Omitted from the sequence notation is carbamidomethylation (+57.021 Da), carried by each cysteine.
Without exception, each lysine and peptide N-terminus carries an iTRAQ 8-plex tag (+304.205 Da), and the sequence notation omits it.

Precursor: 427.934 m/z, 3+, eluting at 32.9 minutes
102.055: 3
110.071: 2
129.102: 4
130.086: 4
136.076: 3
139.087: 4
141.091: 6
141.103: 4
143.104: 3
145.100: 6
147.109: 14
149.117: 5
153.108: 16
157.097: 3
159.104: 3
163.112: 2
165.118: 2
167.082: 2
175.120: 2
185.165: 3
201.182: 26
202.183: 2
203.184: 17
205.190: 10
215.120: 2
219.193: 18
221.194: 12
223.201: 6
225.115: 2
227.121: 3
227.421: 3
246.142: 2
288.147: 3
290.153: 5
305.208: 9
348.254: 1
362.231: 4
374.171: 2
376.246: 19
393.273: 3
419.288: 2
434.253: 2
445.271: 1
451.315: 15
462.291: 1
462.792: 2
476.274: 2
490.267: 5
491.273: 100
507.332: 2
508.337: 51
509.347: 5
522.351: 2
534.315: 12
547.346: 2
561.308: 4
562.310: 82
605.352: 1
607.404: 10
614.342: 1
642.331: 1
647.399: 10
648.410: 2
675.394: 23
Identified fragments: 491.273 b2 | 562.310 b3 | 508.337 y2 | 675.394 b4 | 376.246 b1 | 451.315 y1 | 534.315 a3 | 607.404 y3 | 647.399 a4 | 305.208 cleaved tag | 129.102 int(VG-CO) | 157.097 int(VG) | 348.254 a1
Putative peptide: ADALVGK (almost certain, 99%)
Modifications: only the fixed ones | Chemical formula: C43[13C]14H100N14[15N]2O16 | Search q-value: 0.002

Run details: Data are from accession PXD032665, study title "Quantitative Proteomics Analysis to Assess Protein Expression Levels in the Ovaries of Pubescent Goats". In terms of species, the sample is from Capra hircus. Recorded for this sample: strain: Anhui white goat; material: ovary; itraq mix: prepubertal and pubertal ovaries. Cleavage enzyme: trypsin. Instrument | Q Exactive HF.